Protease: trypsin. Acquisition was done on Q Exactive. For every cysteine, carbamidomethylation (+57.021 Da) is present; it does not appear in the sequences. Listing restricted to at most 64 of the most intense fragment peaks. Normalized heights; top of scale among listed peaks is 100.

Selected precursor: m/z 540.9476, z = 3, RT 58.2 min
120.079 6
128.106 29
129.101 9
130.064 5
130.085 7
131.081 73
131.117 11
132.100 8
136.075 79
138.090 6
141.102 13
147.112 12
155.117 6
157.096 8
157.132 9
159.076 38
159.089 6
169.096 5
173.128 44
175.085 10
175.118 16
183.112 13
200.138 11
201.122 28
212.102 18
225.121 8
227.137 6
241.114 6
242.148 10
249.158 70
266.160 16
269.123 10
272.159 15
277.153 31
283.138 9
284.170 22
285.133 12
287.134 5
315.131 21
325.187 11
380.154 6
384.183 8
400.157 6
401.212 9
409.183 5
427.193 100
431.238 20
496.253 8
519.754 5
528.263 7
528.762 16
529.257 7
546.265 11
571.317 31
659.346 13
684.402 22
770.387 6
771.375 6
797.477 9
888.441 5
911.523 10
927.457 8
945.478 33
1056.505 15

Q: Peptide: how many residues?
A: Length: 14 residues.

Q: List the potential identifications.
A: SAIYLQGTQLDFHK (secure, 99%)

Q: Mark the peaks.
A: 136.075 = immonium Y | 131.081 = a2+ | 159.076 = b2+ | 945.478 = y8+ | 284.170 = y2+ | 431.238 = y3+ | 528.762 = y9-NH3++ | 266.160 = y2-H2O+ | 1056.505 = y9-NH3+ | 272.159 = b3+ | 659.346 = y5+ | 147.112 = y1+ | 546.265 = y4+ | 269.123 = int. QGT-H2O | 129.101 = y1-H2O+ | 927.457 = y8-H2O+ | 130.085 = y1-NH3+ | 770.387 = y6-NH3+ | 400.157 = int. DFH | 120.079 = immonium F | 287.134 = int. QGT

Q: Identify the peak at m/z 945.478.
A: The signal at m/z 945.478 corresponds to y8+, namely the last 8 residues (GTQLDFHK), charge 1+.

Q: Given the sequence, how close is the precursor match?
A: Taking 540.9509 as the calculated m/z, the error equals -6.0 ppm.